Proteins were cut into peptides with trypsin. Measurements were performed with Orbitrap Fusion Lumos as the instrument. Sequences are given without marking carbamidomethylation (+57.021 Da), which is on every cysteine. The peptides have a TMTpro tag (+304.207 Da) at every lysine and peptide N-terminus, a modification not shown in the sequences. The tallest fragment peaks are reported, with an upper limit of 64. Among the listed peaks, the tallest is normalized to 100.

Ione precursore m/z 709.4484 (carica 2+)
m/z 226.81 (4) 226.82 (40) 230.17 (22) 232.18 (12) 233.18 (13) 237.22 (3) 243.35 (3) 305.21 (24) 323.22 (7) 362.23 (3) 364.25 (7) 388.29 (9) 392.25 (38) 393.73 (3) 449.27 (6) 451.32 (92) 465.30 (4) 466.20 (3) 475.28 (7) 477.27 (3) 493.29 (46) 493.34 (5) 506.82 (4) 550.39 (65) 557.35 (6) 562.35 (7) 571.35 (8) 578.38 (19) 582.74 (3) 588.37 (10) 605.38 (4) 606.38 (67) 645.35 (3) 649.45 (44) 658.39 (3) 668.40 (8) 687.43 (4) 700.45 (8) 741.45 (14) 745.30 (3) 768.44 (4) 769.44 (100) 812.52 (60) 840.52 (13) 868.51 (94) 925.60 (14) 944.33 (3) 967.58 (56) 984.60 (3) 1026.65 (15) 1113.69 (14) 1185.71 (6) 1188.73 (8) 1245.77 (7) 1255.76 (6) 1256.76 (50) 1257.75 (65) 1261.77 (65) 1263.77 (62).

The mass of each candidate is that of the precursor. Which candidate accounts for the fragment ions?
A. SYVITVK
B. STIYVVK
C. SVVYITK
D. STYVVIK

B, namely STIYVVK.

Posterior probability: 0.99
Annotated peaks: y1 (451.32), y2 (550.39), y3 (649.45), y4 (812.52), y5 (925.60), y6 (1026.65), b1 (392.25), b2 (493.29), b3 (606.38), b4 (769.44), b5 (868.51), b6 (967.58), b2-H2O (475.28), b3-H2O (588.37), a1 (364.25), a2 (465.30), a3 (578.38), a4 (741.45), a5 (840.52), precursor-H2O^2+ (700.45), TIYV internal (477.27), tag ion (305.21)